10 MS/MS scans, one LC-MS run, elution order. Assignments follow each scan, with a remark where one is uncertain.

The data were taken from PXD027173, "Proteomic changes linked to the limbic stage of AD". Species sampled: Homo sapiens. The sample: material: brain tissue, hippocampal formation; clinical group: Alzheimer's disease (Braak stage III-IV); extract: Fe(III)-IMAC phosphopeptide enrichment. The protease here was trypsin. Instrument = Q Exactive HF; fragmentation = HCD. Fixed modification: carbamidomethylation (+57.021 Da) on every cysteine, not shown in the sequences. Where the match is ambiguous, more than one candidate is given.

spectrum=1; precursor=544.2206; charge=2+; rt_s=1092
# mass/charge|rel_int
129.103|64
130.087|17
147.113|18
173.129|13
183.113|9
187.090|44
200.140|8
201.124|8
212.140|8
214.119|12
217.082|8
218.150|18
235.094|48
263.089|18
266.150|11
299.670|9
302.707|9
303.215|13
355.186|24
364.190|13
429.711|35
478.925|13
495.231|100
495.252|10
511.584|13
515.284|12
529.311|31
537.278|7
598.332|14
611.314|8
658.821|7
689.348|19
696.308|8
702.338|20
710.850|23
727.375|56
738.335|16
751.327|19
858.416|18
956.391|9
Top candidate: MMES(+79.97)PERK - 0.99
Backbone bonds with an ion: 6 of 7; Precursor neutral mass: 1086.427 Da
Explained peaks: 129.103 -> y1-H2O | 130.087 -> y1-NH3 | 147.113 -> y1 | 235.094 -> a2 | 263.089 -> b2 | 299.670 -> y5-H3PO4 2+ | 303.215 -> y2 | 364.190 -> y6-H3PO4 2+ | 429.711 -> y7-H3PO4 2+ | 495.231 -> prec-H3PO4 2+ | 529.311 -> y4 | 598.332 -> y5-H3PO4 | 696.308 -> y5 | 727.375 -> y6-H3PO4 | 858.416 -> y7-H3PO4 | 956.391 -> y7

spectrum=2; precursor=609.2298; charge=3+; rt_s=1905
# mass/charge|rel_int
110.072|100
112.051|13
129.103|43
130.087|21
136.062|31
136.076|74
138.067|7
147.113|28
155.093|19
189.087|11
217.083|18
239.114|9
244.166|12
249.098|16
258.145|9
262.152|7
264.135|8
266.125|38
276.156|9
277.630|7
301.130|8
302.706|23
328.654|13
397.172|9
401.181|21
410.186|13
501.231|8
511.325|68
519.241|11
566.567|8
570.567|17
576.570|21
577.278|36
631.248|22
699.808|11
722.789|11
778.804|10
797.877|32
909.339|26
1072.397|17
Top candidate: HQYSDYDYHS(+79.97)SSEK - 0.70 / HQYSDYDYHSS(+79.97)SEK - 0.15 / HQYSDYDYHSSS(+79.97)EK - 0.10
The peaks do not settle the modification site.
Precursor neutral mass: 1824.668 Da
Explained peaks (best match): 110.072 -> H immonium | 129.103 -> y1-H2O | 130.087 -> y1-NH3 | 136.076 -> Y immonium | 147.113 -> y1 | 189.087 -> internal-SE-CO | 217.083 -> internal-SE | 249.098 -> b2-NH3 | 258.145 -> y2-H2O | 266.125 -> b2 | 276.156 -> y2 | 301.130 -> internal-YH | 328.654 -> y6-H3PO4 2+ | 410.186 -> y7-H3PO4 2+ | 519.241 -> y5-H3PO4 | 576.570 -> prec-H3PO4 3+ | 631.248 -> b5 | 909.339 -> b7 | 1072.397 -> b8

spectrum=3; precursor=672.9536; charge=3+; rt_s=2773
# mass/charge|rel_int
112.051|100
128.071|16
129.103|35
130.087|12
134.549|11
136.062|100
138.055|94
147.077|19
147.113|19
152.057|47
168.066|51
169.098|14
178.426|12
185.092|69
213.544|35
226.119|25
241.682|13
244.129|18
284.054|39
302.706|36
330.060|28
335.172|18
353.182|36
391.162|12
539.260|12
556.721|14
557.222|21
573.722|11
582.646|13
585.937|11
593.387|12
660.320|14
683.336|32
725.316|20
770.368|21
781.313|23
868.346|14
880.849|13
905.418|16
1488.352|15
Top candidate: DKTESVTSGPM(+15.99)SPEGS(+79.97)PSK - 0.80 / DKTESVTSGPM(+15.99)SPEGSPS(+79.97)K - 0.10
The peaks do not settle the modification site.
Precursor neutral mass: 2015.839 Da
Explained peaks (best match): 129.103 -> y1-H2O | 130.087 -> y1-NH3 | 147.113 -> y1 | 226.119 -> b2-H2O | 244.129 -> b2 | 391.162 -> y7 2+ | 556.721 -> y10 2+ | 660.320 -> b6 | 683.336 -> y7-H3PO4 | 770.368 -> y8-H3PO4 | 781.313 -> y7 | 868.346 -> y8 | 905.418 -> b9

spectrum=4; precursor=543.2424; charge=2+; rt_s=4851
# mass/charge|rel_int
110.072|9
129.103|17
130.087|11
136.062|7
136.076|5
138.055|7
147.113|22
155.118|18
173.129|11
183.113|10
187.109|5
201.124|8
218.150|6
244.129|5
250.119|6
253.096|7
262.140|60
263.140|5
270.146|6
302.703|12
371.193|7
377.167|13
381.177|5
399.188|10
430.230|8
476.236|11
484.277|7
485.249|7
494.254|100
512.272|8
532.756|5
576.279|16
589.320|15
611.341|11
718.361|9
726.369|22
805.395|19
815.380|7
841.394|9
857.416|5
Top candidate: S(+79.97)LSELVDDK - 0.98
Backbone bonds with an ion: 7 of 8; Precursor neutral mass: 1084.470 Da
Explained peaks: 129.103 -> y1-H2O | 130.087 -> y1-NH3 | 147.113 -> y1 | 173.129 -> internal-LS-CO | 183.113 -> b2-H3PO4 | 201.124 -> internal-LS | 244.129 -> y2-H2O | 253.096 -> a2 | 262.140 -> y2 | 270.146 -> b3-H3PO4 | 377.167 -> y3 | 399.188 -> b4-H3PO4 | 476.236 -> y4 | 494.254 -> prec-H3PO4 2+ | 512.272 -> b5-H3PO4 | 589.320 -> y5 | 611.341 -> b6-H3PO4 | 718.361 -> y6 | 726.369 -> b7-H3PO4 | 805.395 -> y7 | 841.394 -> b8-H3PO4

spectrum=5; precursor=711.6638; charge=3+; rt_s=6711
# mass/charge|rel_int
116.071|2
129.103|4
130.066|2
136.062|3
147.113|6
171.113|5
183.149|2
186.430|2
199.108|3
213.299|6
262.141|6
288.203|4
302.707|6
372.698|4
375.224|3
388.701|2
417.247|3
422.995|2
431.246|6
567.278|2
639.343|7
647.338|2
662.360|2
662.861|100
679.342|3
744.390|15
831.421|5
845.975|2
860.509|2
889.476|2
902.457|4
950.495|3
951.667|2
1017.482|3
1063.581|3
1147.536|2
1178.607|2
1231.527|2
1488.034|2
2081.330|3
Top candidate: TPPSNLS(+79.97)PIEDASPTEELR - 0.90 / TPPS(+79.97)NLSPIEDASPTEELR - 0.05
The peaks do not settle the modification site.
Backbone bonds with an ion: 8 of 18; Precursor neutral mass: 2131.970 Da
Explained peaks (best match): 171.113 -> a2 | 199.108 -> b2 | 288.203 -> y2 | 372.698 -> y6 2+ | 417.247 -> y3 | 647.338 -> y5 | 679.342 -> b7-H3PO4 | 744.390 -> y6 | 831.421 -> y7 | 889.476 -> b9-H3PO4 | 902.457 -> y8 | 1017.482 -> y9 | 1231.527 -> b11

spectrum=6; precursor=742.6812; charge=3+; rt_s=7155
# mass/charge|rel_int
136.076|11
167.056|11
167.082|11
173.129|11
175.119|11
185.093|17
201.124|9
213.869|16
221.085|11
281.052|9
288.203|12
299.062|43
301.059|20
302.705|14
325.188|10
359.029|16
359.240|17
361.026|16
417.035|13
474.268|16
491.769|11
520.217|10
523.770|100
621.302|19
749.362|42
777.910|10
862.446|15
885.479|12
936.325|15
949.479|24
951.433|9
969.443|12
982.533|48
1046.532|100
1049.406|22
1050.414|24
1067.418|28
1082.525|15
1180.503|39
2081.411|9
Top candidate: SNS(+79.97)PTHYSLLPSLQM(+15.99)DALR - 0.70 / S(+79.97)NSPTHYSLLPSLQM(+15.99)DALR - 0.20 / SNSPT(+79.97)HYSLLPSLQM(+15.99)DALR - 0.10
The peaks do not settle the modification site.
Precursor neutral mass: 2225.022 Da
Explained peaks (best match): 136.076 -> Y immonium | 167.082 -> internal-PS-H2O | 173.129 -> internal-SL-CO | 175.119 -> y1 | 185.093 -> internal-PS | 201.124 -> internal-SL | 288.203 -> y2 | 359.240 -> y3 | 474.268 -> y4 | 491.769 -> y9-CH4SO 2+ | 523.770 -> y9 2+ | 621.302 -> y5 | 749.362 -> y6 | 862.446 -> y7 | 885.479 -> y8-CH4SO | 936.325 -> b8-H2O | 949.479 -> y8 | 969.443 -> b9-H3PO4 | 982.533 -> y9-CH4SO | 1046.532 -> y9 | 1049.406 -> b9-H2O | 1050.414 -> b9-H2O isotope | 1067.418 -> b9 | 1082.525 -> b10-H3PO4 | 1180.503 -> b10

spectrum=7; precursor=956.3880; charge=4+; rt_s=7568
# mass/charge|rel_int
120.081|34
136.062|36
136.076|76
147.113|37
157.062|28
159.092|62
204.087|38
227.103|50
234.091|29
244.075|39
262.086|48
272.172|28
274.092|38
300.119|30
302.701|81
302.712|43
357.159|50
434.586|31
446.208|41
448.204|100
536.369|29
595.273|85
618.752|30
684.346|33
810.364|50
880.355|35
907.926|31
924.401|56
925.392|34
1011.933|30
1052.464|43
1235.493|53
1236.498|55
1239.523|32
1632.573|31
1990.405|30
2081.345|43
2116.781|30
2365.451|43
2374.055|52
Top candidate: CTIAGVAYGHVPEPEDYGCS(+79.97)PDEWQNSQFGDEK - 0.75 / CTIAGVAY(+79.97)GHVPEPEDYGCSPDEWQNSQFGDEK - 0.10 / CTIAGVAYGHVPEPEDY(+79.97)GCSPDEWQNSQFGDEK - 0.05
The peaks do not settle the modification site.
Precursor neutral mass: 3821.523 Da
Explained peaks (best match): 120.081 -> F immonium | 136.076 -> Y immonium | 147.113 -> y1 | 159.092 -> W immonium | 227.103 -> internal-PE | 234.091 -> a2 | 244.075 -> b2-H2O | 262.086 -> b2 | 357.159 -> b3-H2O | 446.208 -> b4 | 448.204 -> y4 | 595.273 -> y5 | 810.364 -> y7 | 924.401 -> y8 | 1052.464 -> y9

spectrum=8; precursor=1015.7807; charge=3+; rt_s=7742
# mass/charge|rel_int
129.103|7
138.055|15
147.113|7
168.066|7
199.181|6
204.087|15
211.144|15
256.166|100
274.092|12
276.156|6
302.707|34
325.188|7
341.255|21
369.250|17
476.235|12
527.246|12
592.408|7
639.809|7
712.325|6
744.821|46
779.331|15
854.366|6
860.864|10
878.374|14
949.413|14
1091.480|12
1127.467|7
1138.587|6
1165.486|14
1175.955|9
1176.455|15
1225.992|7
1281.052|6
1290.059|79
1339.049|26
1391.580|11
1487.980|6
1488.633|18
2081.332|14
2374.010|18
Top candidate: AALIPGGLSDGQFYS(+79.97)PPESEAGSEEAEEK - 0.90
Backbone bonds with an ion: 10 of 28; Precursor neutral mass: 3044.320 Da
Explained peaks: 129.103 -> y1-H2O | 147.113 -> y1 | 211.144 -> internal-IP | 256.166 -> b3 | 276.156 -> y2 | 325.188 -> internal-IPGG | 341.255 -> a4 | 369.250 -> b4 | 476.235 -> y4 | 527.246 -> internal-PGGLSD | 744.821 -> y14 2+ | 779.331 -> y15-H3PO4 2+ | 860.864 -> y16-H3PO4 2+ | 878.374 -> y8 | 949.413 -> y9 | 1165.486 -> y11 | 1290.059 -> y25-H3PO4 2+ | 1339.049 -> y25 2+ | 1391.580 -> y13 | 1488.633 -> y14

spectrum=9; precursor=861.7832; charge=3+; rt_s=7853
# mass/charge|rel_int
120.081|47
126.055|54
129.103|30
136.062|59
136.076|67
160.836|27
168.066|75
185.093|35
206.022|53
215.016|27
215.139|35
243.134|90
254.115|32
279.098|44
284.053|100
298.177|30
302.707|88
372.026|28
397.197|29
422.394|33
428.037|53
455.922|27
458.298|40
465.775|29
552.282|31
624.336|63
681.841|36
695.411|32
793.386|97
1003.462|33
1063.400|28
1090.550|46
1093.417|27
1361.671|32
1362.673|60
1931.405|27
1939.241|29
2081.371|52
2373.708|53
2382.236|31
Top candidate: IEIPVTPTGQSVPSSPSIPGT(+79.97)PTLK - 0.60
Precursor neutral mass: 2582.328 Da
Explained peaks: 129.103 -> y1-H2O | 215.139 -> a2 | 243.134 -> b2 | 298.177 -> internal-PVT | 397.197 -> y7 2+ | 458.298 -> y4 | 695.411 -> y7-H3PO4 | 793.386 -> y7 | 1090.550 -> y10 | 1361.671 -> y13

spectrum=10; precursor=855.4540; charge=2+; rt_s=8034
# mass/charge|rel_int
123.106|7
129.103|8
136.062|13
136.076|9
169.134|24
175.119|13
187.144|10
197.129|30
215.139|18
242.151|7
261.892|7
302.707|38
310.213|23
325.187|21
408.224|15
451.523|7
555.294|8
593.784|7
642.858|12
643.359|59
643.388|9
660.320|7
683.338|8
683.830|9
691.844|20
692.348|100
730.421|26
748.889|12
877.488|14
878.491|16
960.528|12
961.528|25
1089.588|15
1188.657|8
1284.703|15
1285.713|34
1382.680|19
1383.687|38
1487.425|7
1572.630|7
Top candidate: ITIPVQT(+79.97)FSNLQIR - 0.99
Backbone bonds with an ion: 7 of 13; Precursor neutral mass: 1708.893 Da
Explained peaks: 175.119 -> y1 | 187.144 -> a2 | 197.129 -> b2-H2O | 215.139 -> b2 | 310.213 -> b3-H2O | 325.187 -> internal-PVQ | 593.784 -> y9 2+ | 642.858 -> y11-H3PO4 2+ | 643.388 -> y5 | 683.338 -> y11-NH3 2+ | 691.844 -> y11 2+ | 730.421 -> y6 | 877.488 -> y7 | 960.528 -> y8-H3PO4 | 1284.703 -> y11-H3PO4 | 1382.680 -> y11